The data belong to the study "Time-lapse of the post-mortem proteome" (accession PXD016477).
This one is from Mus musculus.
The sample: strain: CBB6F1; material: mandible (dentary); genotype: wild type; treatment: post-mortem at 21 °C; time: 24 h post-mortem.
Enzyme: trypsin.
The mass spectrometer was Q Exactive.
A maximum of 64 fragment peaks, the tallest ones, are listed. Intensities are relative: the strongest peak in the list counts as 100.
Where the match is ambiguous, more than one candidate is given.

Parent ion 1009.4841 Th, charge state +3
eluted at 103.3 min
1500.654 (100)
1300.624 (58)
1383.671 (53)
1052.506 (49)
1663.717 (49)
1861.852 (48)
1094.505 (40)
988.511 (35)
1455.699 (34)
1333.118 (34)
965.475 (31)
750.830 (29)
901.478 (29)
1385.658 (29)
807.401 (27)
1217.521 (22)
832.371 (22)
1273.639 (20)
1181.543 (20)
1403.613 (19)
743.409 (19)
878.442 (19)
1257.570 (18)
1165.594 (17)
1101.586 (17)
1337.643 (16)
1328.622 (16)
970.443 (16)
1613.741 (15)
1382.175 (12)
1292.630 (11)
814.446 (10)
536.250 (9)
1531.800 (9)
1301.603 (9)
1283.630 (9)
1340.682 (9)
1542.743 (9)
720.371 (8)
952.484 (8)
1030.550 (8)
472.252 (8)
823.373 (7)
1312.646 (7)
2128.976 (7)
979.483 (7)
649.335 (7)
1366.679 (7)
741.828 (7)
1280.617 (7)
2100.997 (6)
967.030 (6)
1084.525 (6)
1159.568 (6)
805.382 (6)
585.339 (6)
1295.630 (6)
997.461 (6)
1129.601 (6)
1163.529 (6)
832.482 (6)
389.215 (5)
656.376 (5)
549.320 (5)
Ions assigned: y(4) at 389.215 | y(5) +M(ox) at 536.250 | y(6) +I at 649.335 | y(7) +A at 720.371 | y(8) +S at 807.401 | y(9) +A at 878.442 | y(10) +S at 965.475 | y(11) +S at 1052.506 | y(12) +L at 1165.594 | y(13) +D at 1280.617 | y(14) +G at 1337.643 | y(24)²⁺ at 1333.118 | b(8) at 1030.550 | b(10) +YF at 1340.682 | b(11) +D at 1455.699 | b(12) +S at 1542.743 | b(15) +FGD at 1861.852 | y(5)-CH4SO at 472.252 | y(6)-CH4SO at 585.339 | y(7)-CH4SO at 656.376 | y(8)-CH4SO at 743.409 | y(9)-CH4SO at 814.446 | y(10)-CH4SO at 901.478 | y(11)-CH4SO at 988.511 | y(12)-CH4SO at 1101.586 | y(14)-CH4SO at 1273.639
Candidate peptides:
* VVYPWTQRYFDSFGDLSSASAIM(ox)GNAK	99%
Modified residues: oxidation on M23; Formula: C137H200N34O42S; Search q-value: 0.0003; Precursor neutral mass: 3025.430 Da